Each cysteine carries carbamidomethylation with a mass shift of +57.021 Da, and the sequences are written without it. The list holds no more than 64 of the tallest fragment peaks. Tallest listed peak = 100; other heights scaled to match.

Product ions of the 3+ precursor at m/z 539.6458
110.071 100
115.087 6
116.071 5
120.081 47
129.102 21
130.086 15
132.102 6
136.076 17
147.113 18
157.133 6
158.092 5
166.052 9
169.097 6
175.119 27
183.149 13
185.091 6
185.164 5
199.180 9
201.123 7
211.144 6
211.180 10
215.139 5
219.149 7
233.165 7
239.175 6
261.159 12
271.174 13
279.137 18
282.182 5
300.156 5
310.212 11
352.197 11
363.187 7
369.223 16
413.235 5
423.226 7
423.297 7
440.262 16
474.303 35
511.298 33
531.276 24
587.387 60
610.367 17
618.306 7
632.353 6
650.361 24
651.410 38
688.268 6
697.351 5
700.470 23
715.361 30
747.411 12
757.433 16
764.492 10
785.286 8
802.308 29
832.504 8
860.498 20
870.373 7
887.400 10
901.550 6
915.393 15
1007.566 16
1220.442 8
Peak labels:
175.119 y1+ +R
369.223 y3+ +PP
440.262 y4+ +A
511.298 y5+ +A
610.367 y6+ +V
757.433 y7+ +F
650.361 b6+
747.411 b7+ +P
860.498 b8+ +L
1007.566 b9+ +F
158.092 y1-NH3+
352.197 y3-NH3+
632.353 b6-H2O+
832.504 a8+
423.226 PPLD internal
120.081 Imm-F
Peptide call: ARPPLDPLFVAAPPR
Match probability: 0.99
Mods: none | Calculated monoisotopic mass: 1615.9198 Da | Cleavages seen: 8 of 14 | Measured neutral mass: 1615.916 Da | Order taken from the database: A1-D6

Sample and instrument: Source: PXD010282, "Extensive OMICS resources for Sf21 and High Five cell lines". Organisms in this study: Spodoptera frugiperda and Trichoplusia ni. The sample: strain: Sf21; material: cells; extract: tryptic peptides, high pH reversed-phase prefractionated; method: MaxQuant Andromeda peak list, HCD FTMS. Enzyme used for proteolysis: trypsin. Fragment peaks have been charge-reduced to 1+ wherever their charge could be determined.